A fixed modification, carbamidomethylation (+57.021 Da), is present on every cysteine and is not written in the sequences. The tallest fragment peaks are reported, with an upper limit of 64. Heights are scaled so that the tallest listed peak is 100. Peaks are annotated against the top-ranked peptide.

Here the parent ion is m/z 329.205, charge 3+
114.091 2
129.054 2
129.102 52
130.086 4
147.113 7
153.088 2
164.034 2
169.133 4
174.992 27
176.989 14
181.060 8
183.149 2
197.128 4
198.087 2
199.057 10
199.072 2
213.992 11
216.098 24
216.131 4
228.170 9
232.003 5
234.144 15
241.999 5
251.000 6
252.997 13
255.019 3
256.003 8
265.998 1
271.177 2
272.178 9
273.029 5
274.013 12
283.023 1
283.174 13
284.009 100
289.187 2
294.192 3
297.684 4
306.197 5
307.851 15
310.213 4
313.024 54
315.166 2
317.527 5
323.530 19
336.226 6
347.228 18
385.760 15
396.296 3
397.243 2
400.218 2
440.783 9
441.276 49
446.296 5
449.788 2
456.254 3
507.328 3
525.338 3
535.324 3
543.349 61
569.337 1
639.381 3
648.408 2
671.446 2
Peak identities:
147.113,y(1)
234.144,y(2)
347.228,y(3)
446.296,y(4)
543.349,y(5)
272.178,y(5)++
671.446,y(6)
336.226,y(6)++
385.760,y(7)++
449.788,y(8)++
216.098,b(2)
315.166,b(3)
639.381,b(6)
129.102,y(1)-H2O
130.086,y(1)-NH3
216.131,y(2)-H2O
525.338,y(5)-H2O
440.783,y(8)-H2O++
441.276,y(8)-NH3++
198.087,b(2)-H2O
199.072,b(2)-NH3
323.530,precursor-NH3+++
310.213,int PVL
397.243,int PVLS
Ranked matches:
1. SQVKPVLSK (near certain, 99%)
Formula: C44H80N12O13; Bonds covered: 8 of 8; Protein match: C-Jun-amino-terminal kinase-interacting protein 3 (MAPK8IP3, Q9UPT6); Position in protein: 1312-1320; Protein's organism: Homo sapiens; Observed mass: 984.593 Da; Residues whose order the peaks leave open: none

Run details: Species: Homo sapiens. Fragment ions were generated by HCD.